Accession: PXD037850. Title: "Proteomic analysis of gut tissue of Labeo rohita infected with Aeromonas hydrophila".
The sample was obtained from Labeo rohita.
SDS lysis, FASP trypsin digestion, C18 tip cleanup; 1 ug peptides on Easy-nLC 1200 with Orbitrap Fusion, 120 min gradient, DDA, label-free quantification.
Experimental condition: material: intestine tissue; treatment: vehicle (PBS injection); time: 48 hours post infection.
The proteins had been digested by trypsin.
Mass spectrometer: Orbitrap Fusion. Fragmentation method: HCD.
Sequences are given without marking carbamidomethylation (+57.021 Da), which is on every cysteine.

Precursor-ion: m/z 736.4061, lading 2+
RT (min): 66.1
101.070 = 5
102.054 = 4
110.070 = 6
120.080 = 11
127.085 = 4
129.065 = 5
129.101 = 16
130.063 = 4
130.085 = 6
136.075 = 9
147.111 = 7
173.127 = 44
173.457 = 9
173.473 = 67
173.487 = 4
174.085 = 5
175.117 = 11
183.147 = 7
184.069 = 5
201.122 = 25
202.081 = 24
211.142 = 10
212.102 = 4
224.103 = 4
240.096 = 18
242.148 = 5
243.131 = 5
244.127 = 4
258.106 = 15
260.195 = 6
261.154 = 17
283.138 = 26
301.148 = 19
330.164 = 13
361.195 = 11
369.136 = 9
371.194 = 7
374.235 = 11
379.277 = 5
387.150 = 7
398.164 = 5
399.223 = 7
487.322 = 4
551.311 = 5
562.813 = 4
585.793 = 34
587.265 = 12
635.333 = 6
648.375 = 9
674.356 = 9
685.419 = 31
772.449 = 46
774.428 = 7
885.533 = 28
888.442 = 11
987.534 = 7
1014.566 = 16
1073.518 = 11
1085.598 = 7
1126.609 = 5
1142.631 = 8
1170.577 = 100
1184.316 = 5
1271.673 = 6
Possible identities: {"SLEQEISPTLINK": "firm, 99%"}
PTMs: none
Elemental formula: C64H110N16O23
Calculated mass: 1470.7930 Da
Precursor error: +3.2 ppm
Intensity explained: 39%
Protein match: Heparin cofactor 2 (H4Q32_007683, A0ABQ8MH39)
Residues: 377-389
Species: Labeo rohita
What each peak is:
101.070,Q immonium
102.054,E immonium
129.101,y1-H2O
130.085,y1-NH3
147.111,y1
173.127,a2
201.122,b2
244.127,y2-NH3
261.154,y2
330.164,b3
369.136,int. EQE-H2O
374.235,y3
387.150,int. EQE
399.223,int. ISPT
487.322,y4
562.813,y10-H2O 2+
587.265,b5
685.419,y6
772.449,y7
885.533,y8
1014.566,y9
1142.631,y10
1271.673,y11